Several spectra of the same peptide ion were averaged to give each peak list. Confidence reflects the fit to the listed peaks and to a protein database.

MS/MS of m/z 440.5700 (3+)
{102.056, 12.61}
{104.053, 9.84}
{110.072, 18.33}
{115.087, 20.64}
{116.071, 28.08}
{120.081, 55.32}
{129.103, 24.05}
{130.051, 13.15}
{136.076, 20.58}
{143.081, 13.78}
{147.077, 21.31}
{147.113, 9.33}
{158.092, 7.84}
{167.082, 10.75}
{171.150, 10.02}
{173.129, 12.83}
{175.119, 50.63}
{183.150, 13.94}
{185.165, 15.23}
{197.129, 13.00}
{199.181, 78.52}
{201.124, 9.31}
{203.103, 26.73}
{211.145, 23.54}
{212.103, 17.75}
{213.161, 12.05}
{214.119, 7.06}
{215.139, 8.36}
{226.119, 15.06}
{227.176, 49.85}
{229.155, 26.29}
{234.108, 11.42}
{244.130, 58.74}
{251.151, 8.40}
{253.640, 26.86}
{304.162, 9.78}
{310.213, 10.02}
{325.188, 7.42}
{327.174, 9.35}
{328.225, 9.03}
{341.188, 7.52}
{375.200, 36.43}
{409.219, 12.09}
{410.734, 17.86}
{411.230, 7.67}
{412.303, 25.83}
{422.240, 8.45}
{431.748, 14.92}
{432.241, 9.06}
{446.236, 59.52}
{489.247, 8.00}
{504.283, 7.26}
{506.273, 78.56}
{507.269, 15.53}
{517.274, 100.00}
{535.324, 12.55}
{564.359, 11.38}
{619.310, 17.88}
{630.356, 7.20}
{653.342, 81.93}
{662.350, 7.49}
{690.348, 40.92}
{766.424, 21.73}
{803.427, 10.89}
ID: KFLDDAIAAAER (prob. 99%)
Chemical formula: C58H94N16O19
Theoretical neutral mass: 1318.6881 Da
Residues whose order the peaks leave open: K1-D4
Identified fragments:
175.119 → y1+
304.162 → y2+
375.200 → y3+
446.236 → y4+
517.274 → y5+
630.356 → y6+
504.283 → b4+
619.310 → b5+
690.348 → b6+
803.427 → b7+
158.092 → y1-NH3+
244.130 → b4-NH3++
662.350 → a6+
214.119 → internal AAA
102.056 → immonium E
120.081 → immonium F

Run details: The sample was sourced from Escherichia coli. The method of fragmentation was HCD.